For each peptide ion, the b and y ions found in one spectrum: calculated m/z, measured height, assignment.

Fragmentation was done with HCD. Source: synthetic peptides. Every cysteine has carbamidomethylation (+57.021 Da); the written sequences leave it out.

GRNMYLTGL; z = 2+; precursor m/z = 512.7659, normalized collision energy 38
132.10:883 [y1]; 189.12:929 [y2]; 214.13:105 [b2]; 290.17:197 [y3]; 328.17:232 [b3]; 418.71:23 [b7++]; 459.21:453 [b4]; 622.28:999 [b5]; 735.36:523 [b6]; 836.41:139 [b7];
893.43:186 [b8]

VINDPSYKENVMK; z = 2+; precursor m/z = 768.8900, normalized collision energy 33
147.11:260 [y1]; 213.16:559 [b2]; 278.15:310 [y2]; 327.20:130 [b3]; 377.22:40 [y3]; 442.23:190 [b4]; 456.24:20 [y7++]; 491.26:110 [y4]; 499.75:30 [y8++]; 539.28:70 [b5];
548.28:809 [y9++]; 580.78:40 [b10++]; 605.79:100 [y10++]; 620.31:130 [y5]; 626.31:20 [b6]; 630.32:20 [b11++]; 662.81:310 [y11++]; 719.36:240 [y12++]; 748.40:120 [y6]; 789.38:30 [b7];
911.47:110 [y7]; 998.50:130 [y8]; 1046.52:20 [b9]; 1095.55:999 [y9]; 1160.56:80 [b10]; 1210.58:150 [y10]; 1259.63:80 [b11]; 1324.62:330 [y11]

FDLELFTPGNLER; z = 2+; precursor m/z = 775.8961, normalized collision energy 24
175.12:30 [y1]; 263.10:110 [b2]; 304.16:30 [y2]; 376.19:160 [b3]; 417.25:20 [y3]; 505.23:320 [b4]; 531.29:20 [y4]; 588.31:40 [y5]; 618.31:280 [b5]; 644.85:40 [y11++];
685.36:999 [y6]; 702.36:20 [y12++]; 765.38:160 [b6]; 786.41:679 [y7]; 866.43:140 [b7]; 933.48:739 [y8]; 1046.56:320 [y9]; 1175.61:120 [y10]; 1288.69:20 [y11]

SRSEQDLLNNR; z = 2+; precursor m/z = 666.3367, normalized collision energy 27
175.12:130 [y1]; 244.14:70 [b2]; 403.20:90 [y3]; 460.22:130 [b4]; 516.29:90 [y4]; 588.27:50 [b5]; 629.37:839 [y5]; 703.30:999 [b6]; 744.40:120 [y6]; 816.38:90 [b7];
872.46:140 [y7]; 929.47:110 [b8]; 1001.50:50 [y8]; 1043.51:50 [b9]; 1088.53:210 [y9]; 1157.55:110 [b10]

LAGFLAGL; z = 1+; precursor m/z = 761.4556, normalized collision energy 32
132.10:30 [y1]; 185.13:330 [b2]; 189.12:130 [y2]; 242.15:460 [b3]; 260.16:90 [y3]; 373.24:100 [y4]; 389.22:999 [b4]; 502.30:190 [b5]; 573.34:120 [b6]; 630.36:60 [b7]

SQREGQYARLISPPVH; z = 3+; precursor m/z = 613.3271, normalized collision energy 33
156.08:999 [y1]; 216.10:20 [b2]; 352.20:10 [y3]; 372.20:20 [b3]; 449.25:50 [y4]; 501.24:10 [b4]; 536.28:20 [y5]; 538.77:40 [b9++]; 595.31:30 [b10++]; 651.85:50 [b11++];
695.37:350 [b12++]; 743.89:20 [b13++]; 792.42:110 [b14++]; 841.95:380 [b15++]

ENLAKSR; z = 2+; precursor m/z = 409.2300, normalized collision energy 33
175.12:330 [y1]; 244.09:260 [b2]; 262.15:380 [y2]; 287.69:130 [y5++]; 344.71:90 [y6++]; 357.18:40 [b3]; 390.25:430 [y3]; 461.28:999 [y4]; 574.37:480 [y5]; 688.41:100 [y6]

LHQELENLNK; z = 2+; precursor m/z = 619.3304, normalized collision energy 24
147.11:80 [y1]; 251.15:889 [b2]; 261.16:120 [y2]; 379.21:190 [b3]; 488.28:100 [y4]; 489.26:20 [b8++]; 508.25:80 [b4]; 562.79:649 [y9++]; 617.33:80 [y5]; 621.34:30 [b5];
730.41:90 [y6]; 750.38:80 [b6]; 859.45:260 [y7]; 864.42:40 [b7]; 977.51:110 [b8]; 987.51:999 [y8]; 1091.55:70 [b9]

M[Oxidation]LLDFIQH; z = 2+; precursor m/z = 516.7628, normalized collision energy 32
156.08:999 [y1]; 261.13:529 [b2]; 284.14:380 [y2]; 374.21:380 [b3]; 397.22:250 [y3]; 544.29:300 [y4]; 636.31:60 [b5]; 659.31:659 [y5]; 772.40:789 [y6]; 877.45:30 [b7];
885.48:130 [y7]